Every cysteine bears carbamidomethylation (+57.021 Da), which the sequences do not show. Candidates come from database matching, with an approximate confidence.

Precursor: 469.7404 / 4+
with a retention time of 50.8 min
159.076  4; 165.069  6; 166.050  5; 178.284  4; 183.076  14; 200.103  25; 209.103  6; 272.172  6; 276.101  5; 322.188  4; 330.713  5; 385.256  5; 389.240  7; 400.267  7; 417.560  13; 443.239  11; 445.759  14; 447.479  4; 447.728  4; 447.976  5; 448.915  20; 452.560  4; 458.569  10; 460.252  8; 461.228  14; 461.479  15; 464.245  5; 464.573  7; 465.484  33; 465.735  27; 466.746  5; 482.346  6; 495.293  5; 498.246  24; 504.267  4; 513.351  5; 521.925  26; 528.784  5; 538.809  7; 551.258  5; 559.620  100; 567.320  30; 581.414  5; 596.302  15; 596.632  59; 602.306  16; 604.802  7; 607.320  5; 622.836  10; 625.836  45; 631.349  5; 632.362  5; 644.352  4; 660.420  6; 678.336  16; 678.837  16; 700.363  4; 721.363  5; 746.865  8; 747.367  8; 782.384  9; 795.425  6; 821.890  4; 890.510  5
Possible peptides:
  AQIAHFFEHYKDLEK - 0.99
Molecular formula: C88H126N22O24
Theoretical neutral mass: 1874.9315 Da
Intensity explained: 47%
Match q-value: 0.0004
Source protein: Inorganic pyrophosphatase (ppa, P0A7B0)
Protein positions: 133-147
Organism: Escherichia coli
Observed mass: 1874.932 Da
Fragment ions: 559.620 = y13+++, 465.484 = precursor-NH3++++, 465.735 = precursor-NH3++++ iso1, 521.925 = y12+++, 200.103 = b2, 498.246 = y11+++, 602.306 = y14+++, 678.837 = y10++ iso1, 678.336 = y10++, 183.076 = b2-NH3, 782.384 = y12++, 747.367 = y11++ iso1, 746.865 = y11++, 604.802 = y9++, 389.240 = y3, 795.425 = y6, 632.362 = y5, 466.746 = y7++, 322.188 = int IAH, 504.267 = y4, 452.560 = y10+++

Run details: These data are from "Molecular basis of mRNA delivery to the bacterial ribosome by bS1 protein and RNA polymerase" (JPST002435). The sample was sourced from Escherichia coli. Conditions of this sample: fraction: peptide SEC fraction 11. The peptides come from proteins digested with trypsin. Instrument: Orbitrap Fusion Lumos.